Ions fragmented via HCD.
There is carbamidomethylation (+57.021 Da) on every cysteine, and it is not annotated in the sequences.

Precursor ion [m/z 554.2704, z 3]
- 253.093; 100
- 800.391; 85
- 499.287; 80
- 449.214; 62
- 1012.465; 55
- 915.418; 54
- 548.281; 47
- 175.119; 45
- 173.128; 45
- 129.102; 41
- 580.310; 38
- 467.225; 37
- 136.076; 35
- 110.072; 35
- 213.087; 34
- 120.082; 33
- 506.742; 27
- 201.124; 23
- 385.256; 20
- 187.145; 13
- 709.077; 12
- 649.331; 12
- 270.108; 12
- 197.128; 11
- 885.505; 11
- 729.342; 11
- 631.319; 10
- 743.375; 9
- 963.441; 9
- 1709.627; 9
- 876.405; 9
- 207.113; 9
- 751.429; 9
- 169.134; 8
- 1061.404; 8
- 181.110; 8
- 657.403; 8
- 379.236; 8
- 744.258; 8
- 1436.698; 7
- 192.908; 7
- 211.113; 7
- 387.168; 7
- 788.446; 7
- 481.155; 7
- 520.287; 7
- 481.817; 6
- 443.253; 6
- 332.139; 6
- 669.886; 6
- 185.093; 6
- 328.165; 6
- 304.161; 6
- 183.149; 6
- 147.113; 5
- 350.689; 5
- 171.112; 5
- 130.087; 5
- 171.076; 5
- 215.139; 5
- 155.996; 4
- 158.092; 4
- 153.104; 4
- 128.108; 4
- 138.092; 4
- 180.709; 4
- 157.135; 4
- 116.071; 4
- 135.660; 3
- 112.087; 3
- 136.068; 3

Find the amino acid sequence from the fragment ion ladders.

Neutral precursor mass: 1659.789 Da, from m/z 554.2704 at charge 3+.

y ladder (C-terminus first), start = water + proton (19.018):
y1 175.119: +156.101 = R
y2 304.161: +129.042 = E
y3 467.225: +163.064 = Y
y4 580.310: +113.085 = L/I
y5 743.375: +163.065 = Y
y6 800.391: +57.016 = G
y7 915.418: +115.027 = D
y8 1012.465: +97.047 = P
Intact peptide (MH+) less the final y ion: 648.33 = a gap, left open

b ladder, starting at 1.007 for a proton, read from the N-terminus:
b2 253.093: +252.086 = possibly D + H
b4 449.214: +196.121 = possibly P + V
b5 548.281: +99.067 = V
b6 649.331: +101.050 = T

What the steps support is [252.086 Da][196.121 Da]VTPDGYLYER; they leave the rest open. Each L may be isoleucine.

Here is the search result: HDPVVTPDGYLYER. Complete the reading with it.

- HD: calculated 252.086, observed 252.086
- PV: calculated 196.121, observed 196.121
The peptide's calculated mass is 1659.789 Da.

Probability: 99%
Explained peaks: 110.072: imm. H | 112.087: imm. R-NH3 | 136.076: imm. Y | 158.092: y1-NH3 | 169.134: internal PV-CO | 173.128: internal VT-CO | 175.119: y1 | 185.093: internal DP-CO | 197.128: internal PV | 201.124: internal VT | 213.087: internal DP | 253.093: b2 | 270.108: internal PDG | 304.161: y2 | 332.139: b3-H2O | 449.214: b4 | 467.225: y3 | 506.742: y8++ | 520.287: a5 | 548.281: b5 | 580.310: y4 | 631.319: b6-H2O | 649.331: b6 | 743.375: y5 | 800.391: y6 | 915.418: y7 | 1012.465: y8